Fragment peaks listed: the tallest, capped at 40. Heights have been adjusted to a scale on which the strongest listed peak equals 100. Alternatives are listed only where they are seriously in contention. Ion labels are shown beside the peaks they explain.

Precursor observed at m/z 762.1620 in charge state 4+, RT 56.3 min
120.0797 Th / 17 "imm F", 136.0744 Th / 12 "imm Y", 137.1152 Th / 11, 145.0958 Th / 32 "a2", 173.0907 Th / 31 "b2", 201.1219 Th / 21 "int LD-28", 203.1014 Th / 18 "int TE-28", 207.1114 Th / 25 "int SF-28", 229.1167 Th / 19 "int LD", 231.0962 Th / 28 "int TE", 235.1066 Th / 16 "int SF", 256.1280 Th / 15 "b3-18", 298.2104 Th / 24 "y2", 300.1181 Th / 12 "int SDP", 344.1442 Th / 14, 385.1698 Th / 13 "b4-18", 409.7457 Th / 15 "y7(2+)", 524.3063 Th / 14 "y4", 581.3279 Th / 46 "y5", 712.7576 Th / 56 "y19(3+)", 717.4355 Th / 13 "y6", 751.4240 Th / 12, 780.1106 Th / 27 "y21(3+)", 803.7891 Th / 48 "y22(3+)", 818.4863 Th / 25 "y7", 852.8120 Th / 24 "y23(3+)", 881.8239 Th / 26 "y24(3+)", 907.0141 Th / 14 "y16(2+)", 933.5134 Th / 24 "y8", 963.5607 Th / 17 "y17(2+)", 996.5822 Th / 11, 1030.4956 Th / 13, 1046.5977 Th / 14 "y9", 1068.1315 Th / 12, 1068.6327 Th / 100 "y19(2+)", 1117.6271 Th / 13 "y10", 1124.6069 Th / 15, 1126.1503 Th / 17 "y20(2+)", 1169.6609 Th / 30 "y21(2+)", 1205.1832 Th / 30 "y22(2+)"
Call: TATESFASDPILYR[Label:13C(6)15N(4)]PVAVALDTK[Label:13C(6)15N(2)]GPEIR[Label:13C(6)15N(4)] - 0.99
PTMs: a heavy SILAC label on R14, a heavy SILAC label on K23 and a heavy SILAC label on R28; Chemical formula: C117[13C]18H217N25[15N]10O43; Matched intensity: 91%; Bonds covered: 17 of 27; From protein: Pyruvate kinase PKM (PKM, P14618); Position in protein: 93-120; Organism: Homo sapiens; Neutral mass: 3044.619 Da

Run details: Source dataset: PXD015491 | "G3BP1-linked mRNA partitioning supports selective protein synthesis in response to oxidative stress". Species: Homo sapiens. Recorded for this sample: strain: PC-3; material: cells; extract: streptavidin pull-down of APEX-biotinylated proteins; silac mix: light empty-vector APEX control and heavy APEX-G3BP1. The protease used was trypsin. MS2 spectra: HCD, acquired on Orbitrap Fusion Lumos.